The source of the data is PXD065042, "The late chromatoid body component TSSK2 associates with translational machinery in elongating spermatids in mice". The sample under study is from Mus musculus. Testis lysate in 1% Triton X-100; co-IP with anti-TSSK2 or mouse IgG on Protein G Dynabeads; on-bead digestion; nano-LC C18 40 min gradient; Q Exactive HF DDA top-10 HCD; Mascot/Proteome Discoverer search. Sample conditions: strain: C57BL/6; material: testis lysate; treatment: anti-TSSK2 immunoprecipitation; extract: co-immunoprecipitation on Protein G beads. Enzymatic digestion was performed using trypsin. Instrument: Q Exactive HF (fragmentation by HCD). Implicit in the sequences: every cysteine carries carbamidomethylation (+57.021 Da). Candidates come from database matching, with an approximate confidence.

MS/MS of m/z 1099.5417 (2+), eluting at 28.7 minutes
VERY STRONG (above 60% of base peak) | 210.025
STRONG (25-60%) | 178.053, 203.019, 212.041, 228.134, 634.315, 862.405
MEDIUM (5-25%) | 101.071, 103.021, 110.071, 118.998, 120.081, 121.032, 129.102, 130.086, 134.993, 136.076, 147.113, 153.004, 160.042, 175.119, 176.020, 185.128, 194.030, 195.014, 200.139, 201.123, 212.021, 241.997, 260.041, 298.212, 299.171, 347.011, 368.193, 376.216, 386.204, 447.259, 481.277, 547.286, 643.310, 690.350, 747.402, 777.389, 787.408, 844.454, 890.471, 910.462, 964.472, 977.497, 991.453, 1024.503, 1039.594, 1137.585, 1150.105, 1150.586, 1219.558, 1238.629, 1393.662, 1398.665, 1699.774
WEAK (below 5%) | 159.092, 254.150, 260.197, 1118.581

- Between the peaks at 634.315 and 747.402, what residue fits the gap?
  The residue mass of leucine or isoleucine (L/I) is 113.084, which matches the gap of 113.087.

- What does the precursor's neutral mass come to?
  Applying (m/z − 1.00728) × 2 yields 2197.069 Da.

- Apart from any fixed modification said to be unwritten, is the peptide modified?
  No modification to report.

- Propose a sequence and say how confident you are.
  NLASLSDVCTINYISGNTQK, probability 0.99

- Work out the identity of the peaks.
  228.134 = b2+, 634.315 = y6+, 1024.503 = y9+, 299.171 = b3+, 129.102 = y1-H2O+, 368.193 = b4-H2O+, 147.113 = y1+, 200.139 = a2+, 1398.665 = y12+, 747.402 = y7+, 386.204 = b4+, 547.286 = y5+, 910.462 = y8+, 1238.629 = y11+, 101.071 = imm Q, 481.277 = b5-H2O+, 130.086 = y1-NH3+, 1137.585 = y10+, 376.216 = y3+, 1699.774 = y15+, 136.076 = imm Y